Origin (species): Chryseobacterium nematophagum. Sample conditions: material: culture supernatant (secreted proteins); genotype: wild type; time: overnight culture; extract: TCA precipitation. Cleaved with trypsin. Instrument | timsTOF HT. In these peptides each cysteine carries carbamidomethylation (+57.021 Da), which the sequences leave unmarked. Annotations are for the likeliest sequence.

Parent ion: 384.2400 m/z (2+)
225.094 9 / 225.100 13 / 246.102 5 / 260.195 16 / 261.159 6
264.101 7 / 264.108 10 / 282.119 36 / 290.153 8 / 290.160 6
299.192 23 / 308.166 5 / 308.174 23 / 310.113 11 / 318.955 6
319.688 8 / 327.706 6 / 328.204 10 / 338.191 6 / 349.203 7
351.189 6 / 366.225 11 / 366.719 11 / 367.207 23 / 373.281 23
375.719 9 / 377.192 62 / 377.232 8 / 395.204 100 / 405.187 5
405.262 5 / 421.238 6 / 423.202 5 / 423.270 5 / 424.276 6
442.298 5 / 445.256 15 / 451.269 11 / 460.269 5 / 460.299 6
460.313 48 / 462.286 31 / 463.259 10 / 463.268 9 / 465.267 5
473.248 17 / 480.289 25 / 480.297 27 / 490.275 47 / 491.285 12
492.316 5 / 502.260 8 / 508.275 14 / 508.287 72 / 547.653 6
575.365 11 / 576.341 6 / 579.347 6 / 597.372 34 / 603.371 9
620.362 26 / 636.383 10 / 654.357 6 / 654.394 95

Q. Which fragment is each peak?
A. HS internal = 225.100 | y2 = 260.195 | GHS-H2O internal = 264.108 | GHS internal = 282.119 | b3-H2O = 290.160 | y5 2+ = 299.192 | b3 = 308.174 | y6 2+ = 327.706 | a4 = 367.207 | y3 = 373.281 | b4-H2O = 377.192 | b4 = 395.204 | y4-H2O = 442.298 | HSLI internal = 451.269 | y4 = 460.313 | b5-H2O = 490.275 | b5 = 508.287 | y5 = 597.372 | b6-H2O = 603.371 | y6-H2O = 636.383 | y6 = 654.394

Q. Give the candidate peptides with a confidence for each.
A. LGHSLIK - confident

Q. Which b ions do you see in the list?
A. b3, b4 and b5.

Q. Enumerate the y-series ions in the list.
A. y2, y3, y4, y5 and y6.